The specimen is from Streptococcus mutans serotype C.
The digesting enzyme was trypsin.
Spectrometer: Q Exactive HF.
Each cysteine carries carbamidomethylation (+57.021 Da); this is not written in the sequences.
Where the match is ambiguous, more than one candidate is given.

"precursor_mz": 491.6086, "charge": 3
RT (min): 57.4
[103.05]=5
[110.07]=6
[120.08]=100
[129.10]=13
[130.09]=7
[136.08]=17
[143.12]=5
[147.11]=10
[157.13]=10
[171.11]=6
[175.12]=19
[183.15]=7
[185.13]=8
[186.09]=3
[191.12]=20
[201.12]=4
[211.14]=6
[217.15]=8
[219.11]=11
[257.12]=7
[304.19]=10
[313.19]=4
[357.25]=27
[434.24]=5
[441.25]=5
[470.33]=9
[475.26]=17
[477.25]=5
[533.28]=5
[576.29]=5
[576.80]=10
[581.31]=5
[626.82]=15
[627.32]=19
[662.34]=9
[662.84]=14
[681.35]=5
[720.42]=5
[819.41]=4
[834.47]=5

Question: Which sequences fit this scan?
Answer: LAQGAPTNSYLPLK, probability 99%

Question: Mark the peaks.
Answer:
- 129.10: y1-H2O
- 130.09: y1-NH3
- 136.08: immonium Y
- 147.11: y1
- 157.13: a2
- 185.13: b2
- 257.12: int AQG
- 313.19: b3
- 357.25: y3
- 441.25: b5
- 470.33: y4
- 720.42: y6
- 834.47: y7